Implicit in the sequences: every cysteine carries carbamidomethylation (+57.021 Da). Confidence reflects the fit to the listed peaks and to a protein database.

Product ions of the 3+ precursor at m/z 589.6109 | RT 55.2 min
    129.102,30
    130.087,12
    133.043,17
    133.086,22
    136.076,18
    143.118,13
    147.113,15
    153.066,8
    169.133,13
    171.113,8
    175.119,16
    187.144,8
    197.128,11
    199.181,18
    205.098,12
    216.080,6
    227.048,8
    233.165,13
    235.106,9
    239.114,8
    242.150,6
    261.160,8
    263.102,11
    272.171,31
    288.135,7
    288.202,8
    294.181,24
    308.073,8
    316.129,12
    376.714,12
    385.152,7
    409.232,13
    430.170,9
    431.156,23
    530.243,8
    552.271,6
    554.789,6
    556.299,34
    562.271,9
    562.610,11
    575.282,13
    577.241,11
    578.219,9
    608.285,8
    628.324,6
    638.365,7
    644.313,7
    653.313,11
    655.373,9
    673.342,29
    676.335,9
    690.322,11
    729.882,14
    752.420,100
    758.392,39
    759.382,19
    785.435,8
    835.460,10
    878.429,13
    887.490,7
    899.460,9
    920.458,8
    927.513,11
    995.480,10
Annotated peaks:
175.119,y1
272.171,y2
409.232,y3
556.299,y4
655.373,y5
752.420,y6
376.714,y6 2+
899.460,y7
530.243,y8 2+
835.460,y7-CH4SO
316.129,b3-NH3
430.170,b4-H2O
431.156,b4-NH3
577.241,b5-H2O
578.219,b5-NH3
690.322,b6-H2O
133.043,imm(C(cam))
Match: QGFDFLCM[Oxidation]PVFHPR
P(correct): 99%
Chemical formula: C81H115N21O20S2 | Bond coverage: 8 of 13 | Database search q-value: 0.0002 | Source protein: Protein arginine N-methyltransferase 5 (PRMT5, O14744) | Stretches of unproven order: Q1-L6

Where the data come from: In terms of species, the sample is from Homo sapiens. The study asks how the long non-coding RNA LINC00955 suppresses colorectal cancer growth. Biotinylated LINC00955 RNA was used as a bait in an RNA pull-down from colorectal cancer cell lysate, and the bound proteins were identified by mass spectrometry. A negative control probe (antisense LINC00955) was run alongside. Digestion enzyme: trypsin. MS instrument: Q Exactive HF | fragmentation: HCD.